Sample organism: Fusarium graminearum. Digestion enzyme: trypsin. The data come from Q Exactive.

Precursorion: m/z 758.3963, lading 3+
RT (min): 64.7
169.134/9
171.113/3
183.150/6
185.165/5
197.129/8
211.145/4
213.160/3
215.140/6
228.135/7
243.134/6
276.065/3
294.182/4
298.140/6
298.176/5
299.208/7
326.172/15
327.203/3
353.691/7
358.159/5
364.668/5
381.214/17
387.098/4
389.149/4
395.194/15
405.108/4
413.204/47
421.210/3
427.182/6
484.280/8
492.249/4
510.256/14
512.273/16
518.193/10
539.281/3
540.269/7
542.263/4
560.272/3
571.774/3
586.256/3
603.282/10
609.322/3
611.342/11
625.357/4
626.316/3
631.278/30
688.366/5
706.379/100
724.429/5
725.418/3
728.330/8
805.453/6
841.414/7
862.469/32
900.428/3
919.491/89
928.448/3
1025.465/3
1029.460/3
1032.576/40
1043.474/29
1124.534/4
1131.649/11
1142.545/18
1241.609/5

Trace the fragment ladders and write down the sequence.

A precursor at m/z 758.3963 with charge 3+ means a neutral mass of 2272.167 Da.

y-ion series, C-terminus onward, starting at 19.018 (water plus a proton):
y2 294.182: +275.164 = a gap that fits F + K (order open)
y3 381.214: +87.032 = S
y4 510.256: +129.042 = E
y5 609.322: +99.066 = V
y6 706.379: +97.057 = P
y7 805.453: +99.074 = V
y8 862.469: +57.016 = G
y9 919.491: +57.022 = G
y10 1032.576: +113.085 = L/I
y11 1131.649: +99.073 = V
The whole peptide (MH+) lies 1141.53 above the last y ion, matching an unread stretch

Starting from a proton (1.007), the b series reads from the N-terminus:
b2 243.134: +242.127 = a gap that fits E + L/I, or K + N (order open)
b3 358.159: +115.025 = D
b4 518.193: +160.034 = C(+57.02)
b5 631.278: +113.085 = L/I
b6 728.330: +97.052 = P
b7 841.414: +113.084 = L/I
b8 928.448: +87.034 = S
b9 1043.474: +115.026 = D
b10 1142.545: +99.071 = V
b11 1241.609: +99.064 = V

Combined: [242.127]DC[+57.0215]LPLSDVVLGGVPVES[275.164]. These steps give only the mass of each gap. I and L are not distinguished.

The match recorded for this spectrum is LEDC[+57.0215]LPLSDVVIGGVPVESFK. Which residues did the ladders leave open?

LE weighs 242.127, for the gap of 242.127.
FK weighs 275.163, for the gap of 275.164.
Total: 2272.166 Da calculated, 2272.167 Da from the precursor.

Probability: 0.99
Peak assignments: 294.18 (y2) | 381.21 (y3) | 510.26 (y4) | 609.32 (y5) | 706.38 (y6) | 353.69 (y6^2) | 805.45 (y7) | 862.47 (y8) | 919.49 (y9) | 1032.58 (y10) | 1131.65 (y11) | 243.13 (b2) | 358.16 (b3) | 518.19 (b4) | 631.28 (b5) | 728.33 (b6) | 841.41 (b7) | 928.45 (b8) | 1043.47 (b9) | 1142.55 (b10) | 1241.61 (b11) | 492.25 (y4-H2O) | 688.37 (y6-H2O) | 1025.47 (b9-H2O) | 1124.53 (b10-H2O) | 215.14 (a2) | 603.28 (a5) | 169.13 (int(VP-CO)) | 171.11 (int(IG)) | 183.15 (int(LP-CO)) | 185.17 (int(VI-CO)) | 197.13 (int(VP)) | 211.15 (int(LP)) | 213.16 (int(VI)) | 228.14 (int(IGG)) | 276.07 (int(DC[+57.0215])) | 298.18 (int(PLS)) | 326.17 (int(PVE)) | 327.20 (int(VIGG)) | 387.10 (int(EDC[+57.0215]-H2O)) | 389.15 (int(DC[+57.0215]L)) | 405.11 (int(EDC[+57.0215])) | 413.20 (int(PLSD)) | 512.27 (int(PLSDV)) | 560.27 (int(PVESF)) | 611.34 (int(PLSDVV))